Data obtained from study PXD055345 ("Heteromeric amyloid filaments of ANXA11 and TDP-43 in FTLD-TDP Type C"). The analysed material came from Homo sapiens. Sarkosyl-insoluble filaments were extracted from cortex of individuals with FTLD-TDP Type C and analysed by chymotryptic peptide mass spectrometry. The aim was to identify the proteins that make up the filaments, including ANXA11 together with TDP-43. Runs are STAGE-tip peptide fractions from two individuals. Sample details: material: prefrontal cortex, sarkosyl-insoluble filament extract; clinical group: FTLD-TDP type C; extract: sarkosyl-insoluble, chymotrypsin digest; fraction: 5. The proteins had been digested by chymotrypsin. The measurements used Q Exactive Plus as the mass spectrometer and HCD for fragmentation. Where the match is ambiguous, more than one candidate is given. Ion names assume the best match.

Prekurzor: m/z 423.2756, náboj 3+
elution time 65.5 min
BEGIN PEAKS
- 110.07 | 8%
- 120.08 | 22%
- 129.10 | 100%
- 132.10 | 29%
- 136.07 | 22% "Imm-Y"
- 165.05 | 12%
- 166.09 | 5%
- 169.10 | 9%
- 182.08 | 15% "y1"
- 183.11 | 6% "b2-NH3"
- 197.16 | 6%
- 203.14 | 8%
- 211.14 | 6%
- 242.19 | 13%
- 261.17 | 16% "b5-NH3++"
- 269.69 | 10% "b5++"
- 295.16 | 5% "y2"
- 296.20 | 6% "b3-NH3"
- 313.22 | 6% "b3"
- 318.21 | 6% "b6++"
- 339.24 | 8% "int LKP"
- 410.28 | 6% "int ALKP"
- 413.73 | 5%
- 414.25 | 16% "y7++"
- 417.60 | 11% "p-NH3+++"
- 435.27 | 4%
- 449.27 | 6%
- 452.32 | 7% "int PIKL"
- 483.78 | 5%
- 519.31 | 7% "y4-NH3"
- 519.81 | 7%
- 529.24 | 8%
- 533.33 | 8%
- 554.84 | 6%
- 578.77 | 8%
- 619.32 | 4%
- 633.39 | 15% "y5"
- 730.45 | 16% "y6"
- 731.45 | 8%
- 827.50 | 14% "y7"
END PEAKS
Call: KALKPPPIKLY
Estimated confidence: near certain, 99%
Lower-ranked matches: nothing close
Mods: none; Monoisotopic mass: 1266.8064 Da; Precursor mass error: -1.1 ppm; Bond coverage: 6 of 10; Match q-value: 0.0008; Species: Homo sapiens; Order not shown by the fragments: K1-L3, P7-K9